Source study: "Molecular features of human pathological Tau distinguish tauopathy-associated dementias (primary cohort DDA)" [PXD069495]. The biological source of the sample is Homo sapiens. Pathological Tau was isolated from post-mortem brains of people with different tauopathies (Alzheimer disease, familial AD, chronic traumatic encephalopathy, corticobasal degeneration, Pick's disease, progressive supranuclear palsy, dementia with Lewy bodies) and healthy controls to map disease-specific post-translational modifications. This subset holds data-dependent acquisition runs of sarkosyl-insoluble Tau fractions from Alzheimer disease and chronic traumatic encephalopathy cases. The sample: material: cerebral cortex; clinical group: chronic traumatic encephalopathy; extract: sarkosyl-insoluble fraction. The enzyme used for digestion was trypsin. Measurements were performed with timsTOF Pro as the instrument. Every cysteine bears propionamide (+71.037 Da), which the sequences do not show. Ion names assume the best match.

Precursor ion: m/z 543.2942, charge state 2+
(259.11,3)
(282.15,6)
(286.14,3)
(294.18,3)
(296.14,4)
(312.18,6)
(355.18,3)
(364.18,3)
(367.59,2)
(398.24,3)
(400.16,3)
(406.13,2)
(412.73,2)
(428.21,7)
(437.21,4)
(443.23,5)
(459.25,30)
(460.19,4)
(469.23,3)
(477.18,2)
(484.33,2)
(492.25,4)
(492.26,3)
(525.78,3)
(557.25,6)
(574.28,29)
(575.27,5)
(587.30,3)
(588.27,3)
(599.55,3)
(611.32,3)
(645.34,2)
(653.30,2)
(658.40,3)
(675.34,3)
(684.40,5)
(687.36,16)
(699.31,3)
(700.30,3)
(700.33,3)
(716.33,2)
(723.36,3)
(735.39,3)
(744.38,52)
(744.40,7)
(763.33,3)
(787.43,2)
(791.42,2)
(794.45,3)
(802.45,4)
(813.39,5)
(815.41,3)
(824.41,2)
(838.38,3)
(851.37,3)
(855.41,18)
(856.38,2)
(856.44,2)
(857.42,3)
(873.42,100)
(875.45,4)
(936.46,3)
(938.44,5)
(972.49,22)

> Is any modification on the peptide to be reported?
No, nothing to report.

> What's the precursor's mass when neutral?
It comes to 1084.574 Da, via (m/z − 1.00728) × 2.

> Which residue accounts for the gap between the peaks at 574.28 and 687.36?
Gap 113.08: leucine or isoleucine (L/I), residue mass 113.08.

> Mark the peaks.
312.18 (y2), 459.25 (y3), 574.28 (y4), 687.36 (y5), 744.38 (y6), 873.42 (y7), 437.21 (y7^2), 972.49 (y8), 557.25 (y4-NH3), 364.18 (y6-NH3^2), 855.41 (y7-H2O), 428.21 (y7-H2O^2), 286.14 (VEG internal), 400.16 (DFH internal)

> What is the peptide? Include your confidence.
LVEGLDFHR
Confidence: near certain
Alternative assignments: -

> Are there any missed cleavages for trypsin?
Zero missed sites.

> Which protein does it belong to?
Calcium/calmodulin-dependent protein kinase type II subunit alpha (CAMK2A, Q9UQM7), residues 388 to 396.

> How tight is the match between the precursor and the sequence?
By calculation the m/z is 543.2905, which means an error of +6.7 ppm.

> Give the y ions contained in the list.
y2, y3, y4, y5, y6, y7 and y8.